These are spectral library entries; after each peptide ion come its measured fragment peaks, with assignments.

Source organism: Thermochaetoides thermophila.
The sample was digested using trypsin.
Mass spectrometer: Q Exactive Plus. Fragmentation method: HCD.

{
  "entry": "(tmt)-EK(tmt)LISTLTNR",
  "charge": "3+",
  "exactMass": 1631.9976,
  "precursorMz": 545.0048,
  "data": [[110.071, 8], [112.087, 4, "immonium R-NH3"], [120.080, 4], [136.075, 9], [158.092, 5, "y1-NH3"], [173.462, 3], [173.471, 7], [175.119, 23, "y1"], [230.170, 23, "cleaved tag"], [248.180, 15], [272.135, 5, "y2-NH3"], [344.741, 6], [358.738, 7, "b2++"], [359.211, 8, "b1"], [373.181, 3, "y3-NH3"], [376.275, 10], [401.283, 5], [415.280, 16, "b3++"], [457.824, 7], [461.304, 4], [471.821, 19, "b4++"], [515.339, 8, "b5++"], [530.331, 14], [532.338, 4], [539.002, 12, "parent-H2O+++"], [539.336, 17, "parent-H2O+++ isotope"], [556.858, 5, "b6-H2O++"], [565.861, 18, "b6++"], [566.878, 4], [569.347, 5], [604.340, 3, "y5"], [608.406, 5], [613.397, 3, "b7-H2O++"], [622.403, 19, "b7++"], [626.370, 3], [637.903, 8, "y9++"], [644.355, 3], [656.861, 5], [663.924, 6, "b8-H2O++"], [672.929, 11, "b8++"], [673.430, 11, "b8++ isotope"], [674.711, 4], [682.433, 12], [691.372, 22, "y6"], [694.410, 4], [702.424, 10], [716.935, 3], [721.441, 3, "b9-NH3++"], [729.438, 6], [729.941, 14], [737.942, 24], [738.443, 99], [738.944, 100], [752.428, 4], [752.938, 4], [753.947, 4], [781.498, 4], [804.454, 8, "y7"], [806.462, 3], [917.541, 6, "y8"], [932.516, 4], [939.573, 4], [1318.750, 4], [1320.751, 4]]
}
Certainty: 99%

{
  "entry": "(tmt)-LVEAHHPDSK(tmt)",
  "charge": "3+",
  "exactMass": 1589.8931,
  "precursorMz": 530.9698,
  "data": [[110.071, 82, "immonium H"], [173.465, 19], [175.119, 7], [230.169, 25, "cleaved tag"], [244.156, 5], [248.179, 6], [315.257, 5, "a1"], [338.196, 9, "y4++"], [343.252, 9, "b1"], [343.722, 21], [363.719, 7], [376.274, 46, "y1"], [376.727, 32], [385.732, 6], [390.232, 7, "b5++"], [390.729, 6], [397.719, 5, "y5-H2O++"], [399.238, 5], [406.725, 6, "y5++"], [408.244, 12], [414.290, 10], [434.241, 14], [442.321, 6, "b2"], [442.755, 24], [444.764, 12], [447.746, 15], [456.751, 22], [458.760, 7, "b6++"], [463.306, 33, "y2"], [478.608, 5], [483.263, 7], [484.286, 11], [484.614, 17], [485.326, 29], [487.306, 14], [490.288, 12], [490.952, 11], [492.271, 9], [492.769, 10], [496.291, 21], [504.332, 31], [509.315, 8], [559.325, 10], [568.365, 10], [571.363, 23, "b3"], [575.369, 40], [578.333, 14, "y3"], [586.375, 13], [603.400, 10], [614.406, 5, "a4"], [630.365, 9], [642.401, 51, "b4"], [655.358, 7], [672.387, 7], [675.385, 100, "y4"], [689.413, 13], [702.385, 6], [751.464, 24, "a5"], [779.459, 76, "b5"], [800.444, 5], [903.462, 9], [904.477, 7], [905.471, 11], [906.473, 16]]
}
Certainty: 99%

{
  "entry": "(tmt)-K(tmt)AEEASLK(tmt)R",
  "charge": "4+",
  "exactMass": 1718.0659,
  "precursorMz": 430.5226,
  "data": [[110.071, 8], [157.125, 4], [158.092, 4, "y1-NH3"], [173.149, 3], [173.467, 12], [175.119, 22, "y1"], [230.169, 39, "cleaved tag"], [248.180, 31], [280.219, 5], [294.217, 3, "b1++"], [331.217, 7], [359.212, 10], [360.028, 5], [361.024, 4], [376.274, 37], [394.257, 11, "b3++"], [402.268, 15, "y5++"], [423.020, 4], [426.020, 4, "parent-H2O++++"], [426.270, 3, "parent-NH3++++"], [437.234, 6], [444.779, 7], [448.268, 4], [451.580, 12], [458.279, 3, "y6-NH3++"], [458.777, 21, "b4++"], [460.900, 8], [466.790, 7, "y6++"], [469.572, 4], [469.907, 5], [475.242, 4], [475.575, 42], [487.306, 20], [494.297, 11, "b5++"], [497.306, 12], [501.286, 5], [504.274, 4], [506.325, 7], [515.354, 8, "y2-NH3"], [515.656, 18, "b8+++"], [516.317, 19], [518.945, 11], [520.986, 11], [521.320, 35], [521.655, 45], [521.989, 69], [522.322, 100], [523.814, 4], [528.807, 6, "b6-H2O++"], [531.317, 5], [531.654, 6], [537.812, 19, "b6++"], [541.661, 6], [566.827, 8, "y8++"], [694.908, 3], [695.925, 5], [696.412, 4], [696.909, 5], [702.912, 10], [704.350, 4], [704.923, 16], [705.921, 23], [715.462, 4, "y4-NH3"], [720.419, 3]]
}
Certainty: 99%